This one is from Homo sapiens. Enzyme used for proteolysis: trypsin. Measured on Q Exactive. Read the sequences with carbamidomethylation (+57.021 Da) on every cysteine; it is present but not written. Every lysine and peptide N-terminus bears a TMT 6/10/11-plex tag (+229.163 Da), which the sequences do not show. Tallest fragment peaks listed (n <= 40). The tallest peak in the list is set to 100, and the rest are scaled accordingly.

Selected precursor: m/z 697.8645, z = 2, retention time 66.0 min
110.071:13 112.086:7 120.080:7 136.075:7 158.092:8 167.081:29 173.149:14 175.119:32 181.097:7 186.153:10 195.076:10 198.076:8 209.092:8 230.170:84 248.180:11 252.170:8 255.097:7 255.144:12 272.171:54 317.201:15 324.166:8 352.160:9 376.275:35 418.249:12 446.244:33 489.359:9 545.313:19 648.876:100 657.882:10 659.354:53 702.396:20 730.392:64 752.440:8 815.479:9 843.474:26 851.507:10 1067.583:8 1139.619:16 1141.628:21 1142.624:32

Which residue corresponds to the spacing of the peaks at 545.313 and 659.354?
The match is asparagine (N): gap 114.041, residue mass 114.043.

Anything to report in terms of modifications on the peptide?
Yes: phosphorylation on S8.

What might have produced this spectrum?
SEVNAILS[+79.9663]PR
Confidence: 0.99

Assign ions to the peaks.
112.086,imm R-NH3
158.092,y1-NH3
175.119,y1
230.170,cleaved tag
255.144,y2-NH3
272.171,y2
317.201,b1
324.166,y5-H2O++
418.249,a2
446.244,b2
545.313,b3
648.876,precursor-H3PO4++
659.354,b4
702.396,a5
730.392,b5
752.440,y7-H3PO4
815.479,a6
843.474,b6
851.507,y8-H3PO4

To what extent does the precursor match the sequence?
The calculated m/z comes out at 697.8657, for an error of -1.8 ppm.

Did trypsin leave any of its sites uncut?
Zero missed sites.